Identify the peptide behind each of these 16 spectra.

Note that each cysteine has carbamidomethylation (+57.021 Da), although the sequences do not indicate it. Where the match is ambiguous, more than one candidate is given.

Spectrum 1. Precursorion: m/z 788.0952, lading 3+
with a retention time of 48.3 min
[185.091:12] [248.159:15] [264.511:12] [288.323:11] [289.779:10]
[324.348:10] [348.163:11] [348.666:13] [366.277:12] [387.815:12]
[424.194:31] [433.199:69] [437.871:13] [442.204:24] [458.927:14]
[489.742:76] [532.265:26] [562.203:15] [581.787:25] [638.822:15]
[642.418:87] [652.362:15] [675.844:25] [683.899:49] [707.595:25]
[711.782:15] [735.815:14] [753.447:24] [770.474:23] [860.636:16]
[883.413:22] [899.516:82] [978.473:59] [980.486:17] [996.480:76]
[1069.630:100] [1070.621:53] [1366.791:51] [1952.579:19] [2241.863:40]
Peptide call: HGSHLYTSLPSLGLEQPLALTK
Estimated confidence: 90%
Next best: none
Chemical formula: C107H172N28O32
Theoretical neutral mass: 2361.2692 Da
Bonds covered: 10 of 21
Protein: Transcription cofactor vestigial-like protein 4 (VGLL4, Q14135)
Location: 116-137
Organism: Homo sapiens
Observed mass: 2361.264 Da
Assignments: 185.091 PS internal, 248.159 y2, 348.163 b6^2, 433.199 b8-H2O^2, 442.204 b8^2, 489.742 b9-H2O^2, 532.265 b5, 581.787 b11-H2O^2, 642.418 y6, 675.844 b13^2, 683.899 y13^2, 753.447 y7-NH3, 770.474 y7, 883.413 b8, 899.516 y8, 978.473 b9-H2O, 996.480 b9, 1069.630 y10, 1366.791 y13

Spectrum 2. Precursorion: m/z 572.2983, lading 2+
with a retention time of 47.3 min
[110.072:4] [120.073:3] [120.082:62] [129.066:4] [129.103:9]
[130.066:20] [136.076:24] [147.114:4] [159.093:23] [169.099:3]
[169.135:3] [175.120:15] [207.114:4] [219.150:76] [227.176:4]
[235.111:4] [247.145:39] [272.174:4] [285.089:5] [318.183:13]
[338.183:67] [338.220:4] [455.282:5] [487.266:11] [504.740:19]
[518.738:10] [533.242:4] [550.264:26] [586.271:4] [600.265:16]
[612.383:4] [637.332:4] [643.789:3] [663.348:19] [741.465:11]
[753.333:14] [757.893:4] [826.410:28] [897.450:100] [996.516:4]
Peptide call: FVAYLPDYR
Estimated confidence: 99%
Next best: none
Chemical formula: C56H78N12O14
Theoretical neutral mass: 1142.5760 Da
Bonds covered: 7 of 8
Protein: NADH dehydrogenase [ubiquinone] 1 beta subcomplex subunit 11, mitochondrial (NDUFB11, Q9NX14)
Location: 105-113
Organism: Homo sapiens
Observed mass: 1142.582 Da
Assignments: 120.082 Imm-F, 136.076 Imm-Y, 175.120 y1, 219.150 a2, 247.145 b2, 318.183 b3, 338.183 y2, 533.242 y4-NH3, 550.264 y4, 663.348 y5, 826.410 y6, 897.450 y7, 996.516 y8

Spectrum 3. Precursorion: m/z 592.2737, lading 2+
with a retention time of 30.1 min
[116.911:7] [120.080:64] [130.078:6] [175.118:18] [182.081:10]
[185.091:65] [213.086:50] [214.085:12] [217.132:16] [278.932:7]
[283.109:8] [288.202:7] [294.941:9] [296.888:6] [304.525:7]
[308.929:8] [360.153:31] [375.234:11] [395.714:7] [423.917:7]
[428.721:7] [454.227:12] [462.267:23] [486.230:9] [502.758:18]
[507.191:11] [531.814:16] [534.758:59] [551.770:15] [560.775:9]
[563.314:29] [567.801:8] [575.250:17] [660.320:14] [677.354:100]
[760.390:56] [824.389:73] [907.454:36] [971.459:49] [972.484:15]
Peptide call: DPFM(+15.99)NTSSLR
Estimated confidence: 99%
Next best: none
Chemical formula: C49H78N14O18S
Theoretical neutral mass: 1182.5339 Da
Bonds covered: 9 of 9
Protein: Double-strand break repair protein MRE11 (MRE11, P49959)
Location: 695-704
Organism: Homo sapiens
Observed mass: 1182.533 Da
Assignments: 120.080 Imm-F, 175.118 y1, 185.091 a2, 213.086 b2, 288.202 y2, 360.153 b3, 375.234 y3, 462.267 y4, 486.230 y8^2, 502.758 y9-CH4SO^2, 507.191 b4, 534.758 y9^2, 563.314 y5, 660.320 y6-NH3, 677.354 y6, 760.390 y7-CH4SO, 824.389 y7, 907.454 y8-CH4SO, 971.459 y8

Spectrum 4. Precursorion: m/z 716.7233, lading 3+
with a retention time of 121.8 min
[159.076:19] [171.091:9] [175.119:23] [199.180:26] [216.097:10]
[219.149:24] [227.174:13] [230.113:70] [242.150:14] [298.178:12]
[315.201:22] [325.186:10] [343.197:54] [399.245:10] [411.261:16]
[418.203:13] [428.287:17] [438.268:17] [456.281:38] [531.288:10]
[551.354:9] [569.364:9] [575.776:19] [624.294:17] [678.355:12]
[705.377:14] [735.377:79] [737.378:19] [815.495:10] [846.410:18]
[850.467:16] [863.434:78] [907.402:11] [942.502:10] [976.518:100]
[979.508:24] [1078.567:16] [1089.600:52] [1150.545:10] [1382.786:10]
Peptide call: SEQIMKTGALLLQGFIQDR
Estimated confidence: 90%
Next best: none
Chemical formula: C94H158N26O29S
Theoretical neutral mass: 2147.1409 Da
Bonds covered: 8 of 18
Protein: Apoptosis regulator BAX (BAX, Q07812)
Location: 16-34
Organism: Homo sapiens
Observed mass: 2147.148 Da
Assignments: 159.076 TG internal, 175.119 y1, 199.180 LL-CO internal, 227.174 LL internal, 230.113 TGA internal, 242.150 QI internal, 343.197 TGAL internal, 418.203 y3, 531.288 y4, 678.355 y5, 735.377 y6, 846.410 y7-NH3, 863.434 y7, 976.518 y8, 1089.600 y9

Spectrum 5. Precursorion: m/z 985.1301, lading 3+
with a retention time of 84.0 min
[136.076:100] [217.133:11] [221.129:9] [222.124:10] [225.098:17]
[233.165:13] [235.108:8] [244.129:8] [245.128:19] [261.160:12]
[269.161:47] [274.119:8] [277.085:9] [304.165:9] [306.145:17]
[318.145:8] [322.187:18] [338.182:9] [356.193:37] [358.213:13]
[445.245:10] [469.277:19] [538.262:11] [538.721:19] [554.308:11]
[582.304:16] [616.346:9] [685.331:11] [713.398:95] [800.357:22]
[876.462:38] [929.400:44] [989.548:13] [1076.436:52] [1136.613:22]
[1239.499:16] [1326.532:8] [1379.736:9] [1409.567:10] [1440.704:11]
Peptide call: LAHTDFDEM(+15.99)YSTFSGVFLYPFLSHL
Estimated confidence: 99%
Next best: none
Chemical formula: C140H193N29O40S
Theoretical neutral mass: 2952.3680 Da
Bonds covered: 17 of 24
Protein: EMILIN-2 (EMILIN2, Q9BXX0)
Location: 1029-1053
Organism: Homo sapiens
Observed mass: 2952.368 Da
Assignments: 136.076 Imm-Y, 217.133 PF-CO internal, 225.098 SH internal, 233.165 FL-CO internal, 235.108 FS internal, 244.129 SGV internal, 245.128 PF internal, 261.160 FL internal, 269.161 y2, 277.085 EM(+15.99) internal, 304.165 GVF internal, 322.187 b3, 338.182 y3-H2O, 356.193 y3, 358.213 PFL internal, 445.245 PFLS internal, 469.277 y4, 538.262 b5, 538.721 b9^2, 582.304 PFLSH internal, 616.346 y5, 685.331 b6, 713.398 y6, 800.357 b7, 876.462 y7, 929.400 b8, 989.548 y8, 1076.436 b9, 1136.613 y9, 1239.499 b10, 1326.532 b11, 1379.736 y12, 1409.567 b12-H2O

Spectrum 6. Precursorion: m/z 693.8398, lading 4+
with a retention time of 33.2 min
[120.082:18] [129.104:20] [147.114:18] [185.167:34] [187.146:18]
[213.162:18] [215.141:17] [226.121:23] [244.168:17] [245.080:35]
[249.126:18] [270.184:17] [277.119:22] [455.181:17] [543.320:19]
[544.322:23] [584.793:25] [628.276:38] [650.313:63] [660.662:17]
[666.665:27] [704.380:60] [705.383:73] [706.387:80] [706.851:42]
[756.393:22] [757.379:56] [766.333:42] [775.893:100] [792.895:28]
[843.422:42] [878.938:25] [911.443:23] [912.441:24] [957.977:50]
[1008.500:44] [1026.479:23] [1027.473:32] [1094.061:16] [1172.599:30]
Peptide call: MAGLDVGLTGTATATIMIDDKNDHSPK
Estimated confidence: 90%
Next best: none
Chemical formula: C116H194N32O42S2
Theoretical neutral mass: 2771.3470 Da
Bonds covered: 11 of 26
Protein: Cadherin-13 (CDH13, P55290)
Location: 336-362
Organism: Homo sapiens
Observed mass: 2771.330 Da
Assignments: 129.104 y1-H2O, 147.114 y1, 226.121 y4-NH3^2, 244.168 y2, 270.184 VGL internal, 584.793 y10^2, 650.313 y11^2, 706.851 y12^2, 757.379 y13^2, 792.895 y14^2, 843.422 y15^2, 878.938 y16^2, 957.977 y18^2, 1008.500 y19^2

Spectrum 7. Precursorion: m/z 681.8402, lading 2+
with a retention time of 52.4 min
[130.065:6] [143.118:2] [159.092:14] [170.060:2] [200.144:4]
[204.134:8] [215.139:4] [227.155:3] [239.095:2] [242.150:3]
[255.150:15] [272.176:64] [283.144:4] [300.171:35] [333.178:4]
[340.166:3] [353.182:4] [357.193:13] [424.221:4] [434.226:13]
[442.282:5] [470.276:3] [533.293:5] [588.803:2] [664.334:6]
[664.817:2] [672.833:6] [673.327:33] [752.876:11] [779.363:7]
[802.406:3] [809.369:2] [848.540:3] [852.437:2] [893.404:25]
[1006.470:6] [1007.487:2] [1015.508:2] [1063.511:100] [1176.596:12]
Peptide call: WLGINDMVTEGK
Estimated confidence: 99%
Next best: none
Chemical formula: C60H95N15O19S
Theoretical neutral mass: 1361.6649 Da
Bonds covered: 10 of 11
Protein: C-type lectin domain family 3 member A (CLEC3A, O75596)
Location: 129-140
Organism: Homo sapiens
Observed mass: 1361.666 Da
Assignments: 159.092 Imm-W, 204.134 y2, 272.176 a2, 300.171 b2, 333.178 y3, 357.193 b3, 434.226 y4, 442.282 a4, 470.276 b4, 533.293 y5, 588.803 y11^2, 664.334 y6, 672.833 precursor-H2O^2, 673.327 precursor-NH3^2, 779.363 y7, 893.404 y8, 1063.511 y10, 1176.596 y11

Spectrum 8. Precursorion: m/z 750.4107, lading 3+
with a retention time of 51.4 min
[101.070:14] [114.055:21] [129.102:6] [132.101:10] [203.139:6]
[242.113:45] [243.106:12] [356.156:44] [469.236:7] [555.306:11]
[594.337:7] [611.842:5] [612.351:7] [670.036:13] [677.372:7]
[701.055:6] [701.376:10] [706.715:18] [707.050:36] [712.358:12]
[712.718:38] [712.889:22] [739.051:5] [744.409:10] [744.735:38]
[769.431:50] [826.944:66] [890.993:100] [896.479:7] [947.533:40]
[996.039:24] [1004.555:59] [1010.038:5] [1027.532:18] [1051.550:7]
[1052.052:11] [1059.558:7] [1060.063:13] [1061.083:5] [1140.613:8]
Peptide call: (+42.01)-AQNLKDLAGRLPAGPRGMGTAL
Estimated confidence: 99%
Next best: none
Chemical formula: C96H165N31O29S
Theoretical neutral mass: 2248.2110 Da
Bonds covered: 12 of 21
Protein: Prohibitin-2 (PHB2, Q99623)
Location: 2-23
Organism: Homo sapiens
Observed mass: 2248.210 Da
Assignments: 101.070 Imm-Q, 114.055 b1, 132.101 y1, 203.139 y2, 242.113 b2, 243.106 QN internal, 356.156 b3, 469.236 b4, 555.306 b10^2, 611.842 b11^2, 670.036 y20^3, 677.372 y14^2, 712.358 b6, 712.889 y15^2, 744.409 precursor-H2O^3, 744.735 precursor-NH3^3, 769.431 y16^2, 826.944 y17^2, 890.993 y18^2, 896.479 b8, 947.533 y19^2, 996.039 y20-NH3^2, 1004.555 y20^2, 1027.532 y11, 1059.558 b21^2, 1060.063 y21-NH3^2, 1140.613 y12

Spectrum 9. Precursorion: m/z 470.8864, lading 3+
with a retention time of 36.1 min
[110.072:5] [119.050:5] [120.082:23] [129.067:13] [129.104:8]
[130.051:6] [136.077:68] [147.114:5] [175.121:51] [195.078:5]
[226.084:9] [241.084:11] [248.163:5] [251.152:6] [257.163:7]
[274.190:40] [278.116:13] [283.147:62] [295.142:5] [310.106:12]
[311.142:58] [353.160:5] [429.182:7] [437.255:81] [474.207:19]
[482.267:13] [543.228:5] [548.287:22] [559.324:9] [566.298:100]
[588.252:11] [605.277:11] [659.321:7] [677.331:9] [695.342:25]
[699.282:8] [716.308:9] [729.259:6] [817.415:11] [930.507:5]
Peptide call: YFYNQEEYVR
Estimated confidence: 99%
Next best: none
Chemical formula: C66H87N15O20
Theoretical neutral mass: 1409.6252 Da
Bonds covered: 8 of 9
Observed mass: 1409.637 Da
Assignments: 120.082 Imm-F, 136.077 Imm-Y, 175.121 y1, 257.163 y2-NH3, 274.190 y2, 278.116 YN internal, 283.147 a2, 311.142 b2, 437.255 y3, 474.207 b3, 548.287 y4-H2O, 566.298 y4, 588.252 b4, 677.331 y5-H2O, 695.342 y5, 699.282 b5-NH3, 716.308 b5

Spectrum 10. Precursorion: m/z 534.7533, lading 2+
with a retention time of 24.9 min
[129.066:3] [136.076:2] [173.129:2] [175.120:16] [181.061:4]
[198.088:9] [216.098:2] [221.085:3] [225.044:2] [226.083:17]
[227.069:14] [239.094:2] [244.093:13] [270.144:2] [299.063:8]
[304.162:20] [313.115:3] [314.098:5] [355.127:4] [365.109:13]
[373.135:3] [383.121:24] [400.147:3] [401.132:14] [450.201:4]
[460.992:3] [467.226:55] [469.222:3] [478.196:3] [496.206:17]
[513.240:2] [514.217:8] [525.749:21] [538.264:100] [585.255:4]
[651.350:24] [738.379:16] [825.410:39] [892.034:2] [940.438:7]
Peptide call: QDSSLAYER
Estimated confidence: 99%
Next best: none
Chemical formula: C44H69N13O18
Theoretical neutral mass: 1067.4884 Da
Bonds covered: 8 of 8
Protein: Bcl-2-like protein 15 (BCL2L15, Q5TBC7)
Location: 102-110
Organism: Homo sapiens
Observed mass: 1067.492 Da
Assignments: 136.076 Imm-Y, 175.120 y1, 216.098 a2, 226.083 b2-H2O, 227.069 b2-NH3, 244.093 b2, 304.162 y2, 313.115 b3-H2O, 314.098 b3-NH3, 400.147 b4-H2O, 401.132 b4-NH3, 450.201 y3-NH3, 467.226 y3, 514.217 b5-NH3, 525.749 precursor-H2O^2, 538.264 y4, 585.255 b6-NH3, 651.350 y5, 738.379 y6, 825.410 y7, 940.438 y8

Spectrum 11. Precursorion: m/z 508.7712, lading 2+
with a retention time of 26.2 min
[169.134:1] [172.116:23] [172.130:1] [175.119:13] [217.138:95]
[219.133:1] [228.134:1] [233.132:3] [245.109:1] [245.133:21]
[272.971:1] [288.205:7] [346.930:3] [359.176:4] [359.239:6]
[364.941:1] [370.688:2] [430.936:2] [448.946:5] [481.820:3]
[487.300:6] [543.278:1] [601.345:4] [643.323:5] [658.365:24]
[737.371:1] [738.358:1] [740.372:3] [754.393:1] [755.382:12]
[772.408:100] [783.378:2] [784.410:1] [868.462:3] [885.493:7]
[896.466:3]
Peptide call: MINGNQAIR
Estimated confidence: 99%
Next best: none
Chemical formula: C41H73N15O13S
Theoretical neutral mass: 1015.5233 Da
Bonds covered: 8 of 8
Protein: Bcl-2-like protein 15 (BCL2L15, Q5TBC7)
Location: 141-149
Organism: Homo sapiens
Observed mass: 1015.528 Da
Assignments: 175.119 y1, 217.138 a2, 228.134 IN internal, 245.133 b2, 288.205 y2, 359.176 b3, 359.239 y3, 487.300 y4, 601.345 y5, 658.365 y6, 755.382 y7-NH3, 772.408 y7, 868.462 y8-NH3, 885.493 y8

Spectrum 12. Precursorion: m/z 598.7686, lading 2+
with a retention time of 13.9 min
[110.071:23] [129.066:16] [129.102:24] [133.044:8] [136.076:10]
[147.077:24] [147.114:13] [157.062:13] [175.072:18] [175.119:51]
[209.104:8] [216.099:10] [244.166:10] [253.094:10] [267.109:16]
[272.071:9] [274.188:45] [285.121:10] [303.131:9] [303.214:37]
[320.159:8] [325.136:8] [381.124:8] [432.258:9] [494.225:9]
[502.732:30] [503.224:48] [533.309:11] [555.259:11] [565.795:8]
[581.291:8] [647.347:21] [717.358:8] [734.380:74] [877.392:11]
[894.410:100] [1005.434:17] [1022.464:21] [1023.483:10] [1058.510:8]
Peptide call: SSQCSNTEKR
Estimated confidence: 99%
Next best: none
Chemical formula: C44H77N17O20S
Theoretical neutral mass: 1195.5251 Da
Bonds covered: 9 of 9
Protein: Semenogelin-2 (SEMG2, Q02383)
Location: 156-165
Organism: Homo sapiens
Observed mass: 1195.523 Da
Assignments: 133.044 Imm-C(cam), 147.077 a2, 157.062 b2-H2O, 175.072 b2, 175.119 y1, 216.099 SQ internal, 285.121 b3-H2O, 303.131 b3, 303.214 y2, 432.258 y3, 502.732 y8-H2O^2, 503.224 y8-NH3^2, 533.309 y4, 555.259 y9^2, 647.347 y5, 717.358 y6-NH3, 734.380 y6, 877.392 y7-NH3, 894.410 y7, 1005.434 y8-NH3, 1022.464 y8

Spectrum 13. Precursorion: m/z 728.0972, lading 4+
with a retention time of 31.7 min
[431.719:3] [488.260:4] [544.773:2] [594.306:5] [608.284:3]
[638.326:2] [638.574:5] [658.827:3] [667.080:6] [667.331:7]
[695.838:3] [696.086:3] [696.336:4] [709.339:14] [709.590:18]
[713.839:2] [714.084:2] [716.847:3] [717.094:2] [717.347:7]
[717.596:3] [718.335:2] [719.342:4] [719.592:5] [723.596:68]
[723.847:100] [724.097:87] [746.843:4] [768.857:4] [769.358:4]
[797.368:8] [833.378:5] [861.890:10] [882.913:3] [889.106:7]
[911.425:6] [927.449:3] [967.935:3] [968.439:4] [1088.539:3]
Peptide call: EDDSIRPFKVETSDEEIHDLHQ(+0.98)RI
Estimated confidence: 90%
Next best: none
Chemical formula: C124H193N35O46
Theoretical neutral mass: 2908.3839 Da
Bonds covered: 7 of 23
Protein: Epoxide hydrolase 1 (EPHX1, P07099)
Location: 44-67
Organism: Homo sapiens
Observed mass: 2908.360 Da
Assignments: 544.773 b9^2, 594.306 b10^2, 638.326 y21^4, 638.574 y21^4 iso1, 658.827 b11^2, 667.080 y22^4, 667.331 y22^4 iso1, 695.838 y23^4, 696.086 y23^4 iso1, 696.336 y23^4 iso2, 709.339 b12^2, 723.596 precursor-H2O^4, 723.847 precursor-NH3^4, 724.097 precursor-NH3^4 iso1, 746.843 y12^2, 797.368 y13^2, 861.890 y14^2, 889.106 y22^3, 911.425 y15^2, 927.449 y23^3, 1088.539 b9

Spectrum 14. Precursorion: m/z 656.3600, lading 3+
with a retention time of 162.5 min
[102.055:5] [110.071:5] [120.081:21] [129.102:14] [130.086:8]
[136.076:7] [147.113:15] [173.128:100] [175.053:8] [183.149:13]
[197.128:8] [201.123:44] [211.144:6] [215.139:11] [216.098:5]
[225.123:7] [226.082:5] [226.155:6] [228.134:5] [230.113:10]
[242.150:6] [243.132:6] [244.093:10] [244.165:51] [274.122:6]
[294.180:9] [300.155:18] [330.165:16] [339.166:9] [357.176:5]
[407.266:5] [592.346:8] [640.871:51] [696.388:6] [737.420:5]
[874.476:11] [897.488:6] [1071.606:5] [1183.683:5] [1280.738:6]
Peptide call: SIELNEPPLVHTAASLFK with an M+1 precursor
Estimated confidence: 90%
Next best: none
Chemical formula: C90H144N22O27
Theoretical neutral mass: 1965.0571 Da
Bonds covered: 9 of 17
Protein: Proteasome subunit beta type-6 (PSMB6, P28072)
Location: 101-118
Organism: Homo sapiens
Observed mass: 1966.058 Da (M+1 peak)
Assignments: 102.055 Imm-E, 110.071 Imm-H, 120.081 Imm-F, 129.102 y1-H2O, 130.086 y1-NH3, 147.113 y1, 173.128 a2, 183.149 PL-CO internal, 201.123 b2, 211.144 PL internal, 215.139 IE-CO internal, 216.098 NE-CO internal, 225.123 IE-H2O internal, 226.082 NE-H2O internal, 228.134 LN internal, 230.113 AAS internal, 243.132 IE internal, 244.093 NE internal, 294.180 y2, 330.165 b3, 339.166 ELN-H2O internal, 357.176 ELN internal, 407.266 y3, 592.346 y11^2, 640.871 y12^2, 696.388 y13-H2O^2, 737.420 y7, 874.476 y8, 1183.683 y11, 1280.738 y12

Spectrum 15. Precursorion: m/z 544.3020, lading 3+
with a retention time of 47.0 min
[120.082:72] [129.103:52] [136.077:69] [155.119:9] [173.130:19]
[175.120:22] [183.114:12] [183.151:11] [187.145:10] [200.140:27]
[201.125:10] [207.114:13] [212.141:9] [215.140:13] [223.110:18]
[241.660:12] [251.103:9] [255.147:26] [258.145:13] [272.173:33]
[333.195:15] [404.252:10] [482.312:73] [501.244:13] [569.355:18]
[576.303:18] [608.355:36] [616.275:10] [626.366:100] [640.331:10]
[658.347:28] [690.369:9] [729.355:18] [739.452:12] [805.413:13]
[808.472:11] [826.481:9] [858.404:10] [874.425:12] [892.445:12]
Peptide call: KEDLTAFSLGSPLPR
Estimated confidence: 99%
Next best: none
Chemical formula: C73H119N19O23
Theoretical neutral mass: 1629.8726 Da
Bonds covered: 8 of 14
Protein: Amine oxidase [copper-containing] 2 (AOC2, O75106)
Location: 567-581
Organism: Homo sapiens
Observed mass: 1629.884 Da
Assignments: 120.082 Imm-F, 173.130 SL-CO internal, 175.120 y1, 183.114 SL-H2O internal, 187.145 LT-CO internal, 201.125 SL internal, 215.140 LT internal, 241.660 y4^2, 255.147 y2-NH3, 258.145 b2, 272.173 y2, 482.312 y4, 608.355 y6-H2O, 626.366 y6, 640.331 b6-H2O, 658.347 b6, 739.452 y7, 805.413 b7, 808.472 y8-H2O, 826.481 y8, 892.445 b8

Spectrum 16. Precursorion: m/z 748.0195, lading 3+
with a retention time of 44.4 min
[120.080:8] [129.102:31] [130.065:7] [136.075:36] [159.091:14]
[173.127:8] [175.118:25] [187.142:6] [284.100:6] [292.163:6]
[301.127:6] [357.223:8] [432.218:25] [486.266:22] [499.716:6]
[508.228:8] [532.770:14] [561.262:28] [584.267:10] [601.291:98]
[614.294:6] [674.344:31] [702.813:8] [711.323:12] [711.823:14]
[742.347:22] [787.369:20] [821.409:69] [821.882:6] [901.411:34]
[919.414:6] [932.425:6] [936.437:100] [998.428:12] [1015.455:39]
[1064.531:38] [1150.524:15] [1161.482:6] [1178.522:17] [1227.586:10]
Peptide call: RSIEDWNNYKDFLEQER
Estimated confidence: 99%
Next best: none
Chemical formula: C98H144N28O33
Theoretical neutral mass: 2241.0451 Da
Bonds covered: 13 of 16
Protein: HLA class II histocompatibility antigen, DQ beta 2 chain (HLA-DQB2, P05538)
Location: 87-103
Organism: Homo sapiens
Observed mass: 2241.037 Da
Assignments: 120.080 Imm-F, 136.075 Imm-Y, 159.091 Imm-W, 175.118 y1, 292.163 YK internal, 301.127 WN internal, 357.223 b3, 432.218 y3, 486.266 b4, 499.716 b8-NH3^2, 508.228 b8^2, 532.770 y8^2, 561.262 y4, 584.267 b5-NH3, 601.291 b5, 674.344 y5, 702.813 b11-NH3^2, 711.323 b11^2, 711.823 b11^2 iso1, 742.347 precursor-NH3^3, 787.369 b6, 821.409 y6, 901.411 b7, 919.414 y7-NH3, 936.437 y7, 998.428 b8-NH3, 1015.455 b8, 1064.531 y8, 1150.524 a9, 1161.482 b9-NH3, 1178.522 b9, 1227.586 y9

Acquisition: Organism: Homo sapiens. Frag. method: HCD.